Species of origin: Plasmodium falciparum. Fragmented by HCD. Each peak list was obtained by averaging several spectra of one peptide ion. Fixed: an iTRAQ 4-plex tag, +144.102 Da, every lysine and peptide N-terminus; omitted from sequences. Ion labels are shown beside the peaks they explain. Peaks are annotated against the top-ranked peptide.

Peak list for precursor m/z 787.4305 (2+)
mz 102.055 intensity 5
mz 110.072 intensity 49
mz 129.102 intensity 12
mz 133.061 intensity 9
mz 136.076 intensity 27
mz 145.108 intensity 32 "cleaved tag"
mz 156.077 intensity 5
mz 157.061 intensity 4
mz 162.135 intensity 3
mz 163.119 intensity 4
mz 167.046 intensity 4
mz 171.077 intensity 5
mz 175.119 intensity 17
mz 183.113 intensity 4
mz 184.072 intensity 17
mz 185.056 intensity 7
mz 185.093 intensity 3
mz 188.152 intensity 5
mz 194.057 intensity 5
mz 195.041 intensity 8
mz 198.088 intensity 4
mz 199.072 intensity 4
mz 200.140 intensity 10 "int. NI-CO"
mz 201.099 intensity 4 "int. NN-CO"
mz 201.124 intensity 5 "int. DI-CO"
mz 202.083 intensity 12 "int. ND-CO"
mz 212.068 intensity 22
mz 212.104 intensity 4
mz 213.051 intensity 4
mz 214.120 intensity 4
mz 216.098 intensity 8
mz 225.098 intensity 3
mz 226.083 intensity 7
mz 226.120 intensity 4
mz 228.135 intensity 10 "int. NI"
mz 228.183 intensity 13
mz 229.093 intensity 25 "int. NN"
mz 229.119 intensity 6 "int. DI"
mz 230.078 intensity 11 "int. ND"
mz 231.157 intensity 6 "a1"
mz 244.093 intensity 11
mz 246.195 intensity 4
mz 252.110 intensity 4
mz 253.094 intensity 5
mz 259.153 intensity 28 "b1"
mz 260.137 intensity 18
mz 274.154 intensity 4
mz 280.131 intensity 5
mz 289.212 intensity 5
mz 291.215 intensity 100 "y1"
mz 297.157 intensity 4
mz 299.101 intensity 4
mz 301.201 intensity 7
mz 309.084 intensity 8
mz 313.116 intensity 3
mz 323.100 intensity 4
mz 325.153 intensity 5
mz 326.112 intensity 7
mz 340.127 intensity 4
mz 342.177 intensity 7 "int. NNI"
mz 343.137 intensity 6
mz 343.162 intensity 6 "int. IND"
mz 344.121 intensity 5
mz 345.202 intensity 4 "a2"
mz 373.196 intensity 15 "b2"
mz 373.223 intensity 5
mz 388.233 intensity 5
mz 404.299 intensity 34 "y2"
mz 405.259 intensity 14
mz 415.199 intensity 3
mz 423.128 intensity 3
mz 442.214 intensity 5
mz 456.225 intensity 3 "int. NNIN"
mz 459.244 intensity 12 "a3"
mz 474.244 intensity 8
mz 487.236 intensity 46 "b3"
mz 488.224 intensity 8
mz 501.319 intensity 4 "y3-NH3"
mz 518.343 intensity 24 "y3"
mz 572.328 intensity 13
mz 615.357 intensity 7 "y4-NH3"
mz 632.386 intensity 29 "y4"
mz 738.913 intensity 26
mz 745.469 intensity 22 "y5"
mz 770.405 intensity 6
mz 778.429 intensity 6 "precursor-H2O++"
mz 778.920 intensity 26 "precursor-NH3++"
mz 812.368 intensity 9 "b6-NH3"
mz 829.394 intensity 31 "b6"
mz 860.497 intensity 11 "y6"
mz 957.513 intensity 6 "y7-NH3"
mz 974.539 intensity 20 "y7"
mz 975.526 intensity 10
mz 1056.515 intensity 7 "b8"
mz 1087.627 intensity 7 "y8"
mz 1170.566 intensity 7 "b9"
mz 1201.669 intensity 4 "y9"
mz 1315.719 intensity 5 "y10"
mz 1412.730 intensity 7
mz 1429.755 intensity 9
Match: NNNINDINNIK
Confidence: secure
Other contenders: none in contention
Molecular formula: C60[13C]6H112N20[15N]2O22
Explained intensity: 54%
Bonds covered: 10 of 10
Protein's organism: Plasmodium falciparum
Residues the ladder does not order: none